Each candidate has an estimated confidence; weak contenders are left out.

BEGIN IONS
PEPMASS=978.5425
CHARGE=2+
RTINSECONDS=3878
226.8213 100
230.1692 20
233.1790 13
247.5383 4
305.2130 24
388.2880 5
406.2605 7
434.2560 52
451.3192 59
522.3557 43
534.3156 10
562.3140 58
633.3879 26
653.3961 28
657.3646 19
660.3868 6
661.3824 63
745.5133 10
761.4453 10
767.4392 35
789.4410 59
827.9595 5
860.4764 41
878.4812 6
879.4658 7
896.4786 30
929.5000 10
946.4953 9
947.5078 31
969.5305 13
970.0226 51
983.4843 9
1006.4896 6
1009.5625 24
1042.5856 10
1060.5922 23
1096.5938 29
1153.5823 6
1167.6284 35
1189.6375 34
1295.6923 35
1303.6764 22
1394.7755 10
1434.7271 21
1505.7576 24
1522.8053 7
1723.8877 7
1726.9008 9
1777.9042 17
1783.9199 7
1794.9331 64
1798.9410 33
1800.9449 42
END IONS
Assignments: 451.3192 is y1 +K(+304.21); 522.3557 is y2 +A; 653.3961 is y3 +M; 767.4392 is y4 +N; 896.4786 is y5 +E; 1009.5625 is y6 +L; 1096.5938 is y7 +S; 1167.6284 is y8 +A; 1295.6923 is y9 +Q; 1522.8053 is y11 +QV; 434.2560 is b1 +(+304.21)-E; 562.3140 is b2 +Q; 661.3824 is b3 +V; 789.4410 is b4 +Q; 860.4764 is b5 +A; 947.5078 is b6 +S; 1060.5922 is b7 +L; 1189.6375 is b8 +E; 1303.6764 is b9 +N; 1434.7271 is b10 +M; 1505.7576 is b11 +A; 929.5000 is b6-18; 1042.5856 is b7-18; 406.2605 is a1; 534.3156 is a2; 633.3879 is a3; 761.4453 is a4; 969.5305 is parent-18^2+; 970.0226 is parent-17^2+; 305.2130 is tag ion
Likeliest peptide: (+304.21)-EQVQASLENMAK(+304.21)
Estimated probability: 0.99
Share of listed intensity explained: 69%
Backbone bonds with an ion: 11 of 11
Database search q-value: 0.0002
Measured neutral mass: 1955.070 Da
Order taken from the database: none

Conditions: The protease used was trypsin. Acquired on Orbitrap Fusion Lumos.